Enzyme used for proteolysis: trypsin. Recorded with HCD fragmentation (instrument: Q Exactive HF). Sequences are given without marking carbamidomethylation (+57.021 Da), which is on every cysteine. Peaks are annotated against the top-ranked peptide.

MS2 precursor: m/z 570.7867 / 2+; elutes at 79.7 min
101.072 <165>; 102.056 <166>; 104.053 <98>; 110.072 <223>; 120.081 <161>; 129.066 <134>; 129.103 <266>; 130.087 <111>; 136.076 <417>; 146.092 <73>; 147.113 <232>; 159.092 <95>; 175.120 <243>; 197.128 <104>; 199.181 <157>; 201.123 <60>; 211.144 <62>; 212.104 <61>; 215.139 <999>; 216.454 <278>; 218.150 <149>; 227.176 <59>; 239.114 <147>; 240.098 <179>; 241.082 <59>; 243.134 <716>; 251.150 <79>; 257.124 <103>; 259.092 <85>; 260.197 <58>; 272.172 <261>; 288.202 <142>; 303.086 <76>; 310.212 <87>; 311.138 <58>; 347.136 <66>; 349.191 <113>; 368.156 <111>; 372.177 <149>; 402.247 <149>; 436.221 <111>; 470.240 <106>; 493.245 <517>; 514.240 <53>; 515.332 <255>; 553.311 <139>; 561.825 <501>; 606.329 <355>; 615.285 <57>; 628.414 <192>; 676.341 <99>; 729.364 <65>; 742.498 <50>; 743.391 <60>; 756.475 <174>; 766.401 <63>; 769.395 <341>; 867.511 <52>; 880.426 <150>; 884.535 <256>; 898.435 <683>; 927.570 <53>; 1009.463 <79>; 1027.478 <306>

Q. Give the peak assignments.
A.
147.113 y1+ +K
218.150 y2+ +A
349.191 y3+ +M
436.221 y4+ +S
493.245 y5+ +G
606.329 y6+ +L
769.395 y7+ +Y
898.435 y8+ +E
1027.478 y9+ +E
514.240 y9++
243.134 b2+ +LE
372.177 b3+ +E
129.103 y1-H2O+
130.087 y1-NH3+
201.123 y2-NH3+
880.426 y8-H2O+
1009.463 y9-H2O+
215.139 a2+
241.082 EE-H2O internal
259.092 EE internal
347.136 GSMA internal
102.056 imm. E
104.053 imm. M
136.076 imm. Y

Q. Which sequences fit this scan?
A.
  LEEYLGSMAK, 0.99
Probably mixed in: QQQQLLNLR/2 at m/z 570.83, with y1+ 175.120, b2+ 257.124, y2+ 288.202, y3+ 402.247, y4+ 515.332, y5+ 628.414, y6+ 756.475, y7+ 884.535